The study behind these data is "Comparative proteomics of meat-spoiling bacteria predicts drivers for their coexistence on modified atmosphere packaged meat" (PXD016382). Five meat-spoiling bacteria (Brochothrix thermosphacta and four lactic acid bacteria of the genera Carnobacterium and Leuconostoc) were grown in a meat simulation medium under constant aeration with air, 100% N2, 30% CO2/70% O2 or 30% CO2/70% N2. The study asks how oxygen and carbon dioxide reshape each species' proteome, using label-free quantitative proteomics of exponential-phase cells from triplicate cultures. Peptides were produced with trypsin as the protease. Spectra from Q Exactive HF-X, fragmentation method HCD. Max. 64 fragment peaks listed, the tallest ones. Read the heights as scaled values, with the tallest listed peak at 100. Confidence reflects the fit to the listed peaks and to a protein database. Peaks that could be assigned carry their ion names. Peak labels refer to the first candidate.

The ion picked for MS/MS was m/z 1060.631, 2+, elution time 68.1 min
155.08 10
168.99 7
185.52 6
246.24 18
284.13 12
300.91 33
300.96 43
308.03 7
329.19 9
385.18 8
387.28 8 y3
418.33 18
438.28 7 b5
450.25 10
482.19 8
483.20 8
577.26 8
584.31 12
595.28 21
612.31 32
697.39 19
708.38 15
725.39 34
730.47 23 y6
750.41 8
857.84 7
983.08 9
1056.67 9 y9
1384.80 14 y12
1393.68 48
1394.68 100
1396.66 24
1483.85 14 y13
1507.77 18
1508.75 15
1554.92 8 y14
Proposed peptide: GVPLAQAVAEQLNVPFVIVR, probability 0.90
Modifications: none | Theoretical neutral mass: 2119.2154 Da | Bond coverage: 7 of 19 | Neutral mass: 2119.247 Da | Residues the ladder does not order: G1-A5, A9-Q11, L12-V14, P15-V17, I18-R20